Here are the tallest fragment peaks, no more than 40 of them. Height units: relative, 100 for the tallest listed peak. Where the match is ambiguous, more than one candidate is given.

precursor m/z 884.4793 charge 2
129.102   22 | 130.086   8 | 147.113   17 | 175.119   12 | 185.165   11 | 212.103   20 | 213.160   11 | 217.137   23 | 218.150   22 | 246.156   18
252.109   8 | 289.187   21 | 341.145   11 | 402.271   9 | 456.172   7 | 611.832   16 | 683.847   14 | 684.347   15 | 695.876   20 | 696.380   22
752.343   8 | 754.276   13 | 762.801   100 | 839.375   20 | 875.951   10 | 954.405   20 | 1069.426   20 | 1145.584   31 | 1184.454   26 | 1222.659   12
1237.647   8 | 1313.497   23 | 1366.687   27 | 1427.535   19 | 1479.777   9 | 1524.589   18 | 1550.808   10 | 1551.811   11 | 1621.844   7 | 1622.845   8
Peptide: IVEAAPREELEEIAAK
ID confidence: 90%
Precursor mass error: +1.5 ppm
Intensity explained: 33%
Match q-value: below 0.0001
Protein: Protein translocase subunit SecA (secA, B2UPV6)
Protein positions: 67-82
Protein's organism: Akkermansia muciniphila
Precursor neutral mass: 1766.944 Da
Explained peaks:
1366.687	b12
218.150	y2
129.102	y1-H2O
289.187	y3
147.113	y1
684.347	b12^2+ isotope
683.847	b12^2+
213.160	b2
1551.811	b14 isotope
185.165	a2
1550.808	b14
1479.777	b13
402.271	y4
130.086	y1-NH3
1622.845	b15 isotope
1237.647	b11
1621.844	b15
Likely also present: MLPNEDDDSCMTLER, 2+, precursor 884.86. Ions: y1 175.119, y6 752.343, y7 839.375, y8 954.405, y9 1069.426, y10 1184.454, y11 1313.497, y12 1427.535, y13 1524.589

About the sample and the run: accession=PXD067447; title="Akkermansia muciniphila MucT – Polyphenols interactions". Sample organism: Akkermansia muciniphila ATCC BAA-835. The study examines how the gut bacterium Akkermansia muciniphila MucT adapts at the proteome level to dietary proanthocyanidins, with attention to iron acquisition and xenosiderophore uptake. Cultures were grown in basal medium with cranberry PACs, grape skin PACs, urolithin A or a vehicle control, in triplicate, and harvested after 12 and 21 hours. Sample details: strain: MucT (ATCC BAA-835); material: cells; medium: basal medium; treatment: vehicle control; time: 21 h. enzyme=trypsin. Spectra were acquired by HCD fragmentation; the instrument was Orbitrap Exploris 480.